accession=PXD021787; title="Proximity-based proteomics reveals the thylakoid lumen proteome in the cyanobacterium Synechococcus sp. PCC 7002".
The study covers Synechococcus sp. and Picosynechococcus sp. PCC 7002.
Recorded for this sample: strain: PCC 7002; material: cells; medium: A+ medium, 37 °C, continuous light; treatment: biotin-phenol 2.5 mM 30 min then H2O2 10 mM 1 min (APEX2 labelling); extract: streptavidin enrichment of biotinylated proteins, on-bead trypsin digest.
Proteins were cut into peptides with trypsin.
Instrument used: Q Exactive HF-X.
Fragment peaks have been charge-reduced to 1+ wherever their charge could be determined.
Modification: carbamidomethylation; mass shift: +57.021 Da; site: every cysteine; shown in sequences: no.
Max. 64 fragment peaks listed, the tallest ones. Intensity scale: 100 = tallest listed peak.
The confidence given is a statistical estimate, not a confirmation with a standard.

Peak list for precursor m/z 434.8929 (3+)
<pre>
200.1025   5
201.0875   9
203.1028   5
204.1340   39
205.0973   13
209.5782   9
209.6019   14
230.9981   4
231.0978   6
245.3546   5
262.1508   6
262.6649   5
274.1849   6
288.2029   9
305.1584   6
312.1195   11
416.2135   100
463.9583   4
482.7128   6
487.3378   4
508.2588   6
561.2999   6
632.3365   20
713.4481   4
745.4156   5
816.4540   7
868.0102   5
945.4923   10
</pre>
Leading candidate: SAQAEALAEREK
Probability correct: 0.90
Other contenders: none
Modified residues: none
Elemental formula: C53H91N17O21
Monoisotopic mass: 1301.6575 Da
Mass error: -0.5 ppm
Intensity explained: 15%
Backbone bonds with an ion: 5 of 11
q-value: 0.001
Stretches of unproven order: S1-A4, E9-K12
Ion assignments:
* 561.2999 = y(4)
* 632.3365 = y(5)
* 745.4156 = y(6)
* 816.4540 = y(7)
* 945.4923 = y(8)